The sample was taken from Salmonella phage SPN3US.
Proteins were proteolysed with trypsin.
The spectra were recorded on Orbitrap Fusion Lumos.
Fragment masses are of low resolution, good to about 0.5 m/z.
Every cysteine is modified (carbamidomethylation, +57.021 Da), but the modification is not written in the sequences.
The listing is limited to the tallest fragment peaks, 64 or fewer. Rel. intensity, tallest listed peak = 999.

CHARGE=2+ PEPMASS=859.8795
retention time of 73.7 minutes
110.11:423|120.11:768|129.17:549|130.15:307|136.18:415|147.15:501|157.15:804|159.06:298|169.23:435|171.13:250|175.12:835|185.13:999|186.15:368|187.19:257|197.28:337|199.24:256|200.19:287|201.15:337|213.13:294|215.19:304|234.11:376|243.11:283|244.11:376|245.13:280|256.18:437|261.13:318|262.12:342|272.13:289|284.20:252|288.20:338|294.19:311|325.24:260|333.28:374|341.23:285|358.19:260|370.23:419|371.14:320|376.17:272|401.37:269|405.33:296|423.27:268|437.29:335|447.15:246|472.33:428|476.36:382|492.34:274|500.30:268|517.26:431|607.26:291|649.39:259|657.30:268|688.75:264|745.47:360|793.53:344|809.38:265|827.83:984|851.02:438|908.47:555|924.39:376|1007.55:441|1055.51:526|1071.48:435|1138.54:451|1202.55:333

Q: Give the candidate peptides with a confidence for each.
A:
* ALANFMFDSDDAM[+15.9949]VR: 90%
* ALANFM[+15.9949]FDSDDAMVR: 5%
The peaks do not settle the modification site.

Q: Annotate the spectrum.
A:
120.11 immonium F
157.15 a(2)
175.12 y(1)
185.13 b(2)
256.18 b(3)
370.23 b(4)
405.33 y(7)²⁺
492.34 y(4)
500.30 b(5)-NH3
517.26 b(5)
607.26 y(5)
809.38 y(7)
851.02 precursor-H2O²⁺
924.39 y(8)
1071.48 y(9)
1202.55 y(10)

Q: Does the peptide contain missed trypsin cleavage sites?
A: There are none.

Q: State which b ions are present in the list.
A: b2, b3, b4 and b5.

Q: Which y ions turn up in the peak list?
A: y1, y4, y5, y7, y8, y9 and y10.